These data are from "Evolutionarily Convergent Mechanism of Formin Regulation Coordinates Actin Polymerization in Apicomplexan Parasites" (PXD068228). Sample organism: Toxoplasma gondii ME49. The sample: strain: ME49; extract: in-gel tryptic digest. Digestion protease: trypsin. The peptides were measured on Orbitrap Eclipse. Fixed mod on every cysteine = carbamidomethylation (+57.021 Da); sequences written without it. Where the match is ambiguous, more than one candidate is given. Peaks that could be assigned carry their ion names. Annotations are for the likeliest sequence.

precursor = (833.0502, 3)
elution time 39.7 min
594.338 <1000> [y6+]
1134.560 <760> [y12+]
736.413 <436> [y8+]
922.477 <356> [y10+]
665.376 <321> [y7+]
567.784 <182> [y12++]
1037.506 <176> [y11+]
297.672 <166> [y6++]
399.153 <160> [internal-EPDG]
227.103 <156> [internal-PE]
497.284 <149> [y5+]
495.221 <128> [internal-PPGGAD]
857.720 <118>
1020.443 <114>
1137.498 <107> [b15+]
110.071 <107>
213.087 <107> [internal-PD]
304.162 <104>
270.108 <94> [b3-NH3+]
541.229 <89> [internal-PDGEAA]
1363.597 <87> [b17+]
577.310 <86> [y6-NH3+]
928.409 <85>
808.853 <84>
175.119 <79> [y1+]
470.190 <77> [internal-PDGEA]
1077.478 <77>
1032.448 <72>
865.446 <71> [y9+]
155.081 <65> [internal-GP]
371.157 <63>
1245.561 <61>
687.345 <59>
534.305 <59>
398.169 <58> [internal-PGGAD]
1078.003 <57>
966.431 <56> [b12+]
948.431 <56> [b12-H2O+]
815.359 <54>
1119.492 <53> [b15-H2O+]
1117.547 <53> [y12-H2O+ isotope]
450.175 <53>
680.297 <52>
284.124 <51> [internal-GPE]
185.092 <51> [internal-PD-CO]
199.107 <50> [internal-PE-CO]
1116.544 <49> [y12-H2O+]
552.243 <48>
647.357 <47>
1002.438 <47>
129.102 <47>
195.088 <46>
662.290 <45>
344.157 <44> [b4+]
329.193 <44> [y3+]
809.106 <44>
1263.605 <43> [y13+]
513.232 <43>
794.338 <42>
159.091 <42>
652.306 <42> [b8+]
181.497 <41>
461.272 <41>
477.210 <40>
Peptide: ASQGPPGGADGAGGGPEPDGEAAPPAGPR 99%
Modified residues: none
Theoretical neutral mass: 2496.1266 Da
Precursor error: +0.9 ppm
Backbone bonds with an ion: 15 of 28
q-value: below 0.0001
Source protein: AP2 domain transcription factor AP2VIII-2 (AP2VIII2, S8GJZ9)
Precursor neutral mass: 2496.129 Da